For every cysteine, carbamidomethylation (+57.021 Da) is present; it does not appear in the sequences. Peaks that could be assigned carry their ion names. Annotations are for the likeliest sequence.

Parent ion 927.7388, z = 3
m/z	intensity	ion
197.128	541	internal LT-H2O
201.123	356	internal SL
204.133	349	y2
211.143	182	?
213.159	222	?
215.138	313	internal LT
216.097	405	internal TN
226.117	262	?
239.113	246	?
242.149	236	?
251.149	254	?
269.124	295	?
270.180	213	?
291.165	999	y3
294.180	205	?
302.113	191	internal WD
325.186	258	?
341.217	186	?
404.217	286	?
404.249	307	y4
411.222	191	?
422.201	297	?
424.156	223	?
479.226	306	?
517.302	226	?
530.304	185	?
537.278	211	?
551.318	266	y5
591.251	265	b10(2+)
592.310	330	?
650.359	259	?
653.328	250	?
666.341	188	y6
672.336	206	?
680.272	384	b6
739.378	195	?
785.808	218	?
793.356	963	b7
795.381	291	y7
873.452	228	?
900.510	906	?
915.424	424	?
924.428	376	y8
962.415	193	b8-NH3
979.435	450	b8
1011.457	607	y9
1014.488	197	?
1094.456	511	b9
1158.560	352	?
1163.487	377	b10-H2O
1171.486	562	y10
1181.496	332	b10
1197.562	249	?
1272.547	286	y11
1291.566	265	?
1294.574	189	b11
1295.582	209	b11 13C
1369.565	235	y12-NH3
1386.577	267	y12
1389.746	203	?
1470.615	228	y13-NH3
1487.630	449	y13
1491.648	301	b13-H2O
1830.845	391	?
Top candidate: NAHNQDLWDSLTNTCSEEDFISGK (confidence 99%)
Chemical formula: C116H173N33O45S | Monoisotopic mass: 2780.1984 Da | Precursor error: -1.4 ppm | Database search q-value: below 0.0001 | Taxon: Sparus aurata | Observed mass: 2780.195 Da | Order taken from the database: N1-D6, G23-K24

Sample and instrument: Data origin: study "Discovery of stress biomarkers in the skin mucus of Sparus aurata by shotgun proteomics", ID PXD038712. The sample was taken from Sparus aurata. Gilthead seabream were exposed to mild and more intense levels of different stressors (overcrowding, repeated net-handling, hypoxia) in triplicate tanks, with four fish per tank sampled. Skin mucus proteomes were profiled by shotgun proteomics to find minimally invasive stress biomarkers and stress-related pathway changes. Sample details: material: skin mucus; treatment: hypoxia. enzyme=trypsin. The measurements were made on Q Exactive.